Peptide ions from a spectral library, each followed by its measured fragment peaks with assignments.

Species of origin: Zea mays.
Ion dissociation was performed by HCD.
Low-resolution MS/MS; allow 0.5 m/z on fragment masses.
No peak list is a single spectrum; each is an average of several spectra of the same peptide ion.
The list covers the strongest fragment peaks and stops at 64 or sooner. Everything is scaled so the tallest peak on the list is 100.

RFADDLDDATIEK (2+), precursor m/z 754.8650
- 215.2 : 10
- 231.2 : 7
- 240.2 : 21
- 538.4 : 11
- 552.0 : 22 b10-H2O++
- 676.4 : 15 y6
- 677.4 : 6 y6 M+1
- 833.4 : 53 b7
- 834.4 : 17 b7 M+1
- 904.6 : 15 y8
- 919.6 : 11
- 948.5 : 100 b8
- 949.5 : 30 b8 M+1
- 1019.5 : 54 y9
- 1020.5 : 17 y9 M+1
- 1075.7 : 7
- 1076.6 : 27
- 1102.6 : 64 b10-H2O
- 1103.6 : 28
- 1120.6 : 66 b10
- 1121.6 : 29 b10 M+1
- 1189.6 : 9
- 1205.6 : 33 y11
- 1206.7 : 16 y11 M+1
- 1215.7 : 8 b11-H2O
- 1233.7 : 33 b11
- 1334.7 : 11 y12-H2O or a12
- 1363.7 : 19
- 1380.8 : 4
Confidence in the match: 99%

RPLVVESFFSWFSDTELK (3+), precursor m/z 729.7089
- 267.1 : 5
- 274.0 : 19
- 286.1 : 9
- 466.3 : 24 b4
- 500.2 : 4
- 538.3 : 7 b9++
- 565.4 : 21 b5
- 580.2 : 10
- 581.4 : 6
- 605.2 : 19 y5
- 666.4 : 16 a6 or b11-NH3++
- 675.3 : 7
- 692.3 : 76 y6
- 781.4 : 58 b7
- 839.4 : 100 y7
- 840.4 : 50 y7 M+1
- 883.5 : 7
- 900.5 : 54
- 901.5 : 27
- 902.5 : 9
- 928.5 : 90 b8
- 1047.6 : 23 a9
- 1075.5 : 32 b9
- 1076.5 : 20 b9 M+1
- 1112.5 : 49 y9
- 1113.5 : 31 y9 M+1
- 1134.5 : 14 a10
- 1135.5 : 11
- 1144.5 : 42 b10-H2O
- 1145.6 : 28 b10-H2O M+1
- 1146.5 : 11
- 1162.6 : 38 b10
- 1163.6 : 30 b10 M+1
- 1260.5 : 9
- 1320.7 : 6 a11
- 1349.6 : 6
Confidence in the match: 99%

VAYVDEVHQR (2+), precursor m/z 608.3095
- 129.5 : 7
- 136.0 : 91 Y immonium
- 143.1 : 20 a2
- 147.2 : 4
- 167.1 : 3
- 171.1 : 19 b2
- 175.1 : 13 y1
- 185.2 : 4
- 201.2 : 11
- 207.2 : 10
- 215.1 : 4
- 229.2 : 4
- 235.2 : 34
- 236.1 : 3
- 245.2 : 4
- 263.2 : 7
- 266.2 : 5
- 284.3 : 3
- 286.3 : 4 y2-NH3
- 289.2 : 13
- 303.2 : 13 y2
- 334.3 : 21 b3
- 344.2 : 5
- 378.2 : 5
- 392.3 : 9 y6++
- 405.3 : 4 a4
- 423.3 : 5 y3-NH3
- 433.1 : 4
- 440.3 : 24 y3
- 441.6 : 15
- 442.4 : 5
- 481.3 : 3
- 507.3 : 4
- 514.5 : 3
- 523.5 : 19 y8++
- 539.4 : 21 y4
- 540.4 : 4 y4 M+1
- 559.0 : 10 y9++
- 578.4 : 3
- 599.5 : 4 precursor-H2O++
- 631.4 : 12
- 632.4 : 5
- 650.5 : 4 y5-H2O
- 651.4 : 3
- 668.4 : 37 y5
- 669.4 : 8 y5 M+1
- 702.4 : 6
- 703.5 : 3
- 739.4 : 10
- 740.4 : 7
- 766.4 : 8 y6-NH3
- 773.5 : 10
- 774.5 : 4
- 783.5 : 100 y6
- 784.5 : 22 y6 M+1
- 865.5 : 3 y7-NH3
- 882.6 : 50 y7
- 883.6 : 14 y7 M+1
- 986.4 : 4
- 987.5 : 4
- 1045.6 : 36 y8
- 1046.6 : 13 y8 M+1
- 1116.6 : 9 y9
- 1117.7 : 3 y9 M+1
Confidence in the match: 99%